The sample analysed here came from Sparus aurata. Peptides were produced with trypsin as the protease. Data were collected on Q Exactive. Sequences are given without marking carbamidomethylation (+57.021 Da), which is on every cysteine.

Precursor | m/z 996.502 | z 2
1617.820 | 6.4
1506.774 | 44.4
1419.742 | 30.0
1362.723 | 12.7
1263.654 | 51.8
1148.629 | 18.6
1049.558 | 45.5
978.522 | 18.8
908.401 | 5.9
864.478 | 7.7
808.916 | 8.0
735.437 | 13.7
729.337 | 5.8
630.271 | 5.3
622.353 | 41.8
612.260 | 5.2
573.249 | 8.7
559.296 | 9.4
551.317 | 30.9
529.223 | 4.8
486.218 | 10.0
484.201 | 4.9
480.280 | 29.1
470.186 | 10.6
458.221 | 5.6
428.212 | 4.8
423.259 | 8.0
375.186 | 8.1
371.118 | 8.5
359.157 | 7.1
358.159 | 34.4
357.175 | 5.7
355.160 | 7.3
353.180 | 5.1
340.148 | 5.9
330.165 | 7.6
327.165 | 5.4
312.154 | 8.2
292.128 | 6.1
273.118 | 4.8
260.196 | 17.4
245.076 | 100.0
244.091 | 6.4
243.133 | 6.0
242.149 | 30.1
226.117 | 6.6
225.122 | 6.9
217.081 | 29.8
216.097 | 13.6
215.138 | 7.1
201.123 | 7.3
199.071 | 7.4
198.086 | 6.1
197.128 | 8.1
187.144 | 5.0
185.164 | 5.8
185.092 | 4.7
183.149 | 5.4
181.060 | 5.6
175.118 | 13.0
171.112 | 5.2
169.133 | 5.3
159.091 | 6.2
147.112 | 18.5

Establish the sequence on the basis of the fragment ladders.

The neutral mass is 1990.989 Da for the 2+ precursor at m/z 996.502.

y series read C-terminus first; origin at water plus a proton (19.018):
y1 147.112: +128.094 = K
y2 260.196: +113.084 = L/I
y3 423.259: +163.063 = Y
y4 480.280: +57.021 = G
y5 551.317: +71.037 = A
y6 622.353: +71.036 = A
y7 735.437: +113.084 = L/I
y8 864.478: +129.041 = E
y9 978.522: +114.044 = N
y10 1049.558: +71.036 = A
y11 1148.629: +99.071 = V
y12 1263.654: +115.025 = D
y13 1362.723: +99.069 = V
y14 1419.742: +57.019 = G
y15 1506.774: +87.032 = S
Beyond the last y ion, up to the whole peptide (MH+): 485.22 = an open gap

b series, N-terminal end first, starting from the mass of a proton (1.007):
b2 245.076: +244.069 = a gap that fits D + E, or M(+15.99) + P (order open)
b3 358.159: +113.083 = L/I
b4 486.218: +128.059 = Q
b5 573.249: +87.031 = S
b6 630.271: +57.022 = G
b7 729.337: +99.066 = V

Putting the steps together: {244.069}LQSGVDVANELAAGYLK. This is not a full sequence. L stands for leucine or isoleucine, which have the same mass.

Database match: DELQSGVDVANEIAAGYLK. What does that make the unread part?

DE accounts for the 244.069 gap (calc. 244.070).
The peptide's calculated mass is 1990.985 Da.

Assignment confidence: near certain, 99%
Marked peaks:
m/z 147.112: y1
m/z 260.196: y2
m/z 423.259: y3
m/z 480.280: y4
m/z 551.317: y5
m/z 622.353: y6
m/z 735.437: y7
m/z 864.478: y8
m/z 978.522: y9
m/z 1049.558: y10
m/z 1148.629: y11
m/z 1263.654: y12
m/z 1362.723: y13
m/z 1419.742: y14
m/z 1506.774: y15
m/z 245.076: b2
m/z 358.159: b3
m/z 486.218: b4
m/z 573.249: b5
m/z 630.271: b6
m/z 729.337: b7
m/z 1617.820: y16-17
m/z 808.916: y16-18^2
m/z 340.148: b3-18
m/z 612.260: b6-18
m/z 217.081: a2
m/z 330.165: a3
m/z 458.221: a4
m/z 171.112: internal VA
m/z 198.086: internal QS-18
m/z 215.138: internal EL-28
m/z 216.097: internal QS
m/z 225.122: internal EL-18
m/z 242.149: internal LQ
m/z 243.133: internal EL
m/z 244.091: internal NE
m/z 273.118: internal QSG
m/z 292.128: internal AGY
m/z 357.175: internal NEI
m/z 359.157: internal SGVD
m/z 428.212: internal ANEI